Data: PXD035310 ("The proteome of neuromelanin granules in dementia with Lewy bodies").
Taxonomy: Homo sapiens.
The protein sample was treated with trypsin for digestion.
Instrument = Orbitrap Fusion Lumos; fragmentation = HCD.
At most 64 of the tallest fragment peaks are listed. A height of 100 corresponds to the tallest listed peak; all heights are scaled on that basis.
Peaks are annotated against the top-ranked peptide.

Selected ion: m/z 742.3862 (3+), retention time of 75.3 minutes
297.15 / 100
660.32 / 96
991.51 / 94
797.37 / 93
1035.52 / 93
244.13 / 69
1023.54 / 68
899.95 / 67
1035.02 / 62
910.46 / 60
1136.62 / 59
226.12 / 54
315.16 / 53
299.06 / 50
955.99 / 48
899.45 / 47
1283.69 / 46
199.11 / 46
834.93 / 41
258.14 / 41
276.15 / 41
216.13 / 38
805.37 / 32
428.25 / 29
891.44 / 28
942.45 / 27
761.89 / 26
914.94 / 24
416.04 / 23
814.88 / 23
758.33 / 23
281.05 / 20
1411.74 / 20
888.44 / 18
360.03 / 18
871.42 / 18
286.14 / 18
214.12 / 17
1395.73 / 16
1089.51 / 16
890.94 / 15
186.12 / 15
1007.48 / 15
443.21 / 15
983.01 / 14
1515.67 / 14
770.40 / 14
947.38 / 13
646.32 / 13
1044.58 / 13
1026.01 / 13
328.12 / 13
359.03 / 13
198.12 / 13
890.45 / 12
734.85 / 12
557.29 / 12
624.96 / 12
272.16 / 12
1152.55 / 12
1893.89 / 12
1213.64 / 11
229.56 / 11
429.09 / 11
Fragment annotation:
y2	276.15
y6	660.32
y7	797.37
y8	910.46
y9	1023.54
y10	1136.62
y11	1283.69
y12	1411.74
y13^2+	770.40
y14^2+	834.93
y15^2+	899.45
y16^2+	955.99
y17^2+	991.51
y18^2+	1035.02
b2	244.13
b3	315.16
b4	428.25
b5	557.29
b8	942.45
b9	1089.51
y2-H2O	258.14
y13-NH3^2+	761.89
y15-H2O^2+	890.45
y15-NH3^2+	890.94
y18-H2O^2+	1026.01
b2-H2O	226.12
b3-H2O	297.15
a2	216.13
int(PT)	199.11
int(SAL)	272.16
int(ALEE)	443.21
y15-NH3^2+ M+1	891.44
y15^2+ M+1	899.95
y18^2+ M+1	1035.52
Suggested sequence: (cam)-VSALEEQQFLIIHPTADEK
Assignment confidence: 80%
Other possibilities: other 20%
Precursor neutral mass: 2224.137 Da